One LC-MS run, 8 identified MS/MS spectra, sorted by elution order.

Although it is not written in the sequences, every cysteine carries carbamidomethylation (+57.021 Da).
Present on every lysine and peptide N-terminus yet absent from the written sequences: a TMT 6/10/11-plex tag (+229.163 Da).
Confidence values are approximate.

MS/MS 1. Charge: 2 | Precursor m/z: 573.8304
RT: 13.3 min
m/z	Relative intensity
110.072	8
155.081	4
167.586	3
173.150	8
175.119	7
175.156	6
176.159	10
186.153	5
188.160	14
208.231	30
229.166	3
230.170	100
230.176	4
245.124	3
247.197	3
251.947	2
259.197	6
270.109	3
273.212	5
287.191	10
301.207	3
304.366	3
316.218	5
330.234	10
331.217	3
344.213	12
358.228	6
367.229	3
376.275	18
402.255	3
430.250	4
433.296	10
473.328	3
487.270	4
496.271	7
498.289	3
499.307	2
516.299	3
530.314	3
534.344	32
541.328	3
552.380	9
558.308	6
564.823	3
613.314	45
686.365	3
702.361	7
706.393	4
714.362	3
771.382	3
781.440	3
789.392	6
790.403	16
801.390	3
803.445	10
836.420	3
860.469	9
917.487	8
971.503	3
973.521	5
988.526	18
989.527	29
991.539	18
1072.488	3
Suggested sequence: GGPGDTGK, 99%
PTMs: only the fixed ones | Species: Homo sapiens
Annotation: 230.170 tag ion, 259.197 a1+, 270.109 internal PGD, 287.191 b1+, 316.218 a2+, 344.213 b2+, 376.275 y1+, 433.296 y2+, 498.289 b4+, 534.344 y3+, 564.823 prec-H2O++, 613.314 b5+, 686.365 a6+, 706.393 y5+, 714.362 b6+, 771.382 b7+, 803.445 y6+, 860.469 y7+

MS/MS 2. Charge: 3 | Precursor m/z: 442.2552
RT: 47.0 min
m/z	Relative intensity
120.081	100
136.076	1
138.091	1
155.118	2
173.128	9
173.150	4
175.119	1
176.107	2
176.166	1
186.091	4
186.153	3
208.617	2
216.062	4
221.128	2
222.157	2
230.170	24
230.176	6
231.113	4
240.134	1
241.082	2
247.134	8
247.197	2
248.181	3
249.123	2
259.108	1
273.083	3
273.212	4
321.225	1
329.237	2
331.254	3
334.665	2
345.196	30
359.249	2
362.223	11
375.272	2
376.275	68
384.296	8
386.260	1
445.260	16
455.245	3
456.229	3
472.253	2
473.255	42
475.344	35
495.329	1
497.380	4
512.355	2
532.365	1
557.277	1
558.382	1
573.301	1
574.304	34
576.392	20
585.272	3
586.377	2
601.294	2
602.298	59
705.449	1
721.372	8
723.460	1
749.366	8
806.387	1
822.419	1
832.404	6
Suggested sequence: DQEFTVK, 99%
PTMs: only the fixed ones | Species: Homo sapiens
Annotation: 120.081 imm F, 221.128 internal FT-CO, 230.170 tag ion, 231.113 internal FT-H2O, 249.123 internal FT, 345.196 b1+, 359.249 y1-NH3+, 376.275 y1+, 445.260 a2+, 455.245 b2-H2O+, 456.229 b2-NH3+, 473.255 b2+, 475.344 y2+, 558.382 y3-H2O+, 574.304 a3+, 576.392 y3+, 585.272 b3-NH3+, 602.298 b3+, 705.449 y4-H2O+, 721.372 a4+, 723.460 y4+, 749.366 b4+, 832.404 b5-H2O+

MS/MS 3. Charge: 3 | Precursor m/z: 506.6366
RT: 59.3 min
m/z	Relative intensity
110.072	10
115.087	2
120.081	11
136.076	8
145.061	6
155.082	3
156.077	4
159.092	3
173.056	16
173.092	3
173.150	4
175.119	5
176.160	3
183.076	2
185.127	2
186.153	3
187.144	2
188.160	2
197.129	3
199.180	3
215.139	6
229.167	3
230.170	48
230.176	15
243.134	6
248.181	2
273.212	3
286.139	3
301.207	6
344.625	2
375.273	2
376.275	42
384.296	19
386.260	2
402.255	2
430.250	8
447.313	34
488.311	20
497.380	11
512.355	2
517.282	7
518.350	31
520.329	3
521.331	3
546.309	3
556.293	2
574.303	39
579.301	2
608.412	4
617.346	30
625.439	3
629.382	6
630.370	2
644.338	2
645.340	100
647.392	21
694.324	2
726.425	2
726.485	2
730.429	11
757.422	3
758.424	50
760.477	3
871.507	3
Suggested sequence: AESGALIEAAK, 99%
PTMs: only the fixed ones | Species: Homo sapiens
Annotation: 145.061 internal SG, 185.127 internal AL, 215.139 internal IE-CO, 230.170 tag ion, 243.134 internal IE, 273.212 a1+, 301.207 b1+, 376.275 y1+, 402.255 a2+, 430.250 b2+, 447.313 y2+, 517.282 b3+, 518.350 y3+, 546.309 a4+, 556.293 b4-H2O+, 574.303 b4+, 617.346 a5+, 629.382 y4-H2O+, 630.370 y4-NH3+, 645.340 b5+, 647.392 y4+, 730.429 a6+, 758.424 b6+, 760.477 y5+, 871.507 b7+

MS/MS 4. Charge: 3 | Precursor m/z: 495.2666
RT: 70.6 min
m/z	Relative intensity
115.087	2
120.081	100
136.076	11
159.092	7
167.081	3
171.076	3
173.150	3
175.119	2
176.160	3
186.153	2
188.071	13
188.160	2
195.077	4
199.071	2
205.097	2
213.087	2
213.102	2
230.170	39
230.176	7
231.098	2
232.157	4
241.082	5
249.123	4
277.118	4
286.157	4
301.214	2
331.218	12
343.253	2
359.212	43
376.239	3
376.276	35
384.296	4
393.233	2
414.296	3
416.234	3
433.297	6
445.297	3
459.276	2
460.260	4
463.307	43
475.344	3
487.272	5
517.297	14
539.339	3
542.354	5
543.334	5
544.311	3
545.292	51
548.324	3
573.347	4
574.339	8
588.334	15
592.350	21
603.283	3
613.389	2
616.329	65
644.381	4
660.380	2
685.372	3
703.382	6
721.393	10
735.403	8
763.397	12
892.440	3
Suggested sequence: EWAFEESK, 99%
PTMs: only the fixed ones | Species: Homo sapiens
Annotation: 120.081 imm F, 159.092 imm W, 230.170 tag ion, 232.157 y2++, 249.123 internal FE-CO, 277.118 internal FE, 331.218 a1+, 359.212 b1+, 376.276 y1+, 445.297 y2-H2O+, 463.307 y2+, 517.297 a2+, 545.292 b2+, 574.339 y3-H2O+, 588.334 a3+, 592.350 y3+, 616.329 b3+, 703.382 y4-H2O+, 721.393 y4+, 735.403 a4+, 763.397 b4+, 892.440 b5+

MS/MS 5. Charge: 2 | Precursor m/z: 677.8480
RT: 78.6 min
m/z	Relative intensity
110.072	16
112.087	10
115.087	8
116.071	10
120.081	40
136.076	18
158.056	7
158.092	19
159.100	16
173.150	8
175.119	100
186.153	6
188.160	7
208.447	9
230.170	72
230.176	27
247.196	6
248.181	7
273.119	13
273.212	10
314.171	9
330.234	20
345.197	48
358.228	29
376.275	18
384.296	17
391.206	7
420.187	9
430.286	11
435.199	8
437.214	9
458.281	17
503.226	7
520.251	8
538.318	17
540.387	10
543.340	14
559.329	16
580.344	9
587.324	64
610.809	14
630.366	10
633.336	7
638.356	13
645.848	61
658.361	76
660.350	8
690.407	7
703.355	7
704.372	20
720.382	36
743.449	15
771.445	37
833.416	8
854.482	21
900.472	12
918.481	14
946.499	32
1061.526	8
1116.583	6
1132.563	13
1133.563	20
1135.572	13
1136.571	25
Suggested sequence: DLEALM(+15.99)FDR, 99%
PTMs: oxidation on M6 | Species: Homo sapiens
Annotation: 112.087 imm R-NH3, 120.081 imm F, 158.092 y1-NH3+, 175.119 y1+, 230.170 tag ion, 273.119 y2-NH3+, 314.171 internal LEA, 345.197 b1+, 420.187 y3-NH3+, 430.286 a2+, 437.214 y3+, 458.281 b2+, 520.251 y4-CH4SO+, 559.329 a3+, 587.324 b3+, 630.366 a4+, 633.336 y5-CH4SO+, 645.848 prec-CH4SO++, 658.361 b4+, 704.372 y6-CH4SO+, 743.449 a5+, 771.445 b5+, 833.416 y7-CH4SO+, 854.482 b6-CH4SO+, 900.472 b6-H2O+, 918.481 b6+, 946.499 y8-CH4SO+, 1116.583 b8-CH4SO+

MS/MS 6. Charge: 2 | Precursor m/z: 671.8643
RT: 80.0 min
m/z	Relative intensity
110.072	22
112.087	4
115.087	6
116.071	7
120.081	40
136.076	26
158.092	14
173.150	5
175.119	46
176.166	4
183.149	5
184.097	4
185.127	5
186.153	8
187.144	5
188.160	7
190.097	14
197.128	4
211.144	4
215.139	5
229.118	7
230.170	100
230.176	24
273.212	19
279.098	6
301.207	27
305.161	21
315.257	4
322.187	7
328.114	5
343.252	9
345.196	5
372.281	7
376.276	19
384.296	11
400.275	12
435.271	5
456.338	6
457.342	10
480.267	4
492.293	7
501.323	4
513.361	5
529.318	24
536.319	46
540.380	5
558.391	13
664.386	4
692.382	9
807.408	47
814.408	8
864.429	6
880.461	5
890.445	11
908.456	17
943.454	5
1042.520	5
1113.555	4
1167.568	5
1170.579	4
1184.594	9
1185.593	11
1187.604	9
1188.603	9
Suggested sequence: AVEYDTLFR, 99%
PTMs: only the fixed ones | Species: Homo sapiens
Annotation: 112.087 imm R-NH3, 120.081 imm F, 136.076 imm Y, 158.092 y1-NH3+, 175.119 y1+, 187.144 internal TL-CO, 197.128 internal TL-H2O, 215.139 internal TL, 229.118 internal VE, 230.170 tag ion, 273.212 a1+, 279.098 internal YD, 301.207 b1+, 305.161 y2-NH3+, 322.187 y2+, 372.281 a2+, 400.275 b2+, 435.271 y3+, 501.323 a3+, 529.318 b3+, 536.319 y4+, 664.386 a4+, 692.382 b4+, 807.408 b5+, 814.408 y6+, 880.461 a6+, 890.445 b6-H2O+, 908.456 b6+, 943.454 y7+, 1042.520 y8+

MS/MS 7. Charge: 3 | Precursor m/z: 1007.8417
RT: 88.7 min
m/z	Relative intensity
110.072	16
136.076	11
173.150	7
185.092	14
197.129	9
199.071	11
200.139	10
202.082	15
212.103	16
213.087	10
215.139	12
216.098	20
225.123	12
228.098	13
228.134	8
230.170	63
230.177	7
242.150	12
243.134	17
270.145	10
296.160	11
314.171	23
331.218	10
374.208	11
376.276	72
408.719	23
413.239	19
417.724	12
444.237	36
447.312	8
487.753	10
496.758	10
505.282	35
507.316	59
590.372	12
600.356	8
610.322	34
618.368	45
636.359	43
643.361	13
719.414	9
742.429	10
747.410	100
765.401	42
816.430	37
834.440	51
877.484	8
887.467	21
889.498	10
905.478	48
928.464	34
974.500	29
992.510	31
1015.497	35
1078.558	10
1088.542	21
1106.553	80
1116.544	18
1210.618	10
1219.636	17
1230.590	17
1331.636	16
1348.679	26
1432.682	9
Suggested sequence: TSSLESASNIELQTTNTSYEEMK, 99%
PTMs: only the fixed ones | Species: Homo sapiens
Annotation: 136.076 imm Y, 200.139 internal NI-CO, 202.082 internal SN, 215.139 internal LE-CO, 216.098 internal TN, 225.123 internal LE-H2O, 228.134 internal NI, 230.170 tag ion, 242.150 internal LQ, 243.134 internal LE, 331.218 b1+, 376.276 y1+, 505.282 b3+, 507.316 y2+, 590.372 a4+, 600.356 b4-H2O+, 618.368 b4+, 636.359 y3+, 719.414 a5+, 747.410 b5+, 765.401 y4+, 816.430 b6-H2O+, 834.440 b6+, 877.484 a7+, 887.467 b7-H2O+, 905.478 b7+, 928.464 y5+, 974.500 b8-H2O+, 992.510 b8+, 1015.497 y6+, 1078.558 a9+, 1088.542 b9-H2O+, 1106.553 b9+, 1116.544 y7+, 1219.636 b10+, 1230.590 y8+, 1331.636 y9+, 1348.679 b11+, 1432.682 y10+

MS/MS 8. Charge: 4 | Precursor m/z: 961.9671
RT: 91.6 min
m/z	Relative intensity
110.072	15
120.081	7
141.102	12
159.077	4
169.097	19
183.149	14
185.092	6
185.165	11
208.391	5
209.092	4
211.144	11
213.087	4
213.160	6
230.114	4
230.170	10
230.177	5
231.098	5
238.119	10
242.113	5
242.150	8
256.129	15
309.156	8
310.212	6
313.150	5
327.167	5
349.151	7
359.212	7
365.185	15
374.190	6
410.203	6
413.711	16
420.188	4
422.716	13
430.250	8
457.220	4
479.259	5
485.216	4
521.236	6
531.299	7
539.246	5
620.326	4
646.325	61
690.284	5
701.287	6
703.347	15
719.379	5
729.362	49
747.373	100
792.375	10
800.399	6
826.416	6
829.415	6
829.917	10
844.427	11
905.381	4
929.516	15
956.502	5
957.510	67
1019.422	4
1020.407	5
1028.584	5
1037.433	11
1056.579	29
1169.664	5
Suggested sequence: EATDTPIVIQPASATETTQLTADSHPSYHTDGFN, 90%
PTMs: only the fixed ones | Species: Homo sapiens
Annotation: 110.072 imm H, 120.081 imm F, 141.102 internal PA-CO, 159.077 internal AS, 169.097 internal PA, 183.149 internal PI-CO, 185.092 internal PS, 185.165 internal IV-CO, 211.144 internal PI, 213.087 internal TE-H2O, 213.160 internal IV, 230.114 internal TQ, 230.170 tag ion, 231.098 internal TE, 238.119 internal PAS-H2O, 242.150 internal IQ, 256.129 internal PAS, 310.212 internal PIV, 327.167 internal PASA, 359.212 b1+, 430.250 b2+, 485.216 internal HPSY, 531.299 b3+, 646.325 b4+, 690.284 y6+, 701.287 internal PSYHTD, 719.379 a5+, 729.362 b5-H2O+, 747.373 b5+, 826.416 b6-H2O+, 844.427 b6+, 929.516 a7+, 957.510 b7+, 1019.422 y9-H2O+, 1020.407 y9-NH3+, 1028.584 a8+, 1037.433 y9+, 1056.579 b8+, 1169.664 b9+

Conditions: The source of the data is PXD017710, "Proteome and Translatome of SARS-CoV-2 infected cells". Sample source (organism): Homo sapiens. Conditions of this sample: run type: fraction series; material: cells; fraction: 3. Protein digestion was performed with trypsin. Acquired on Q Exactive HF with HCD.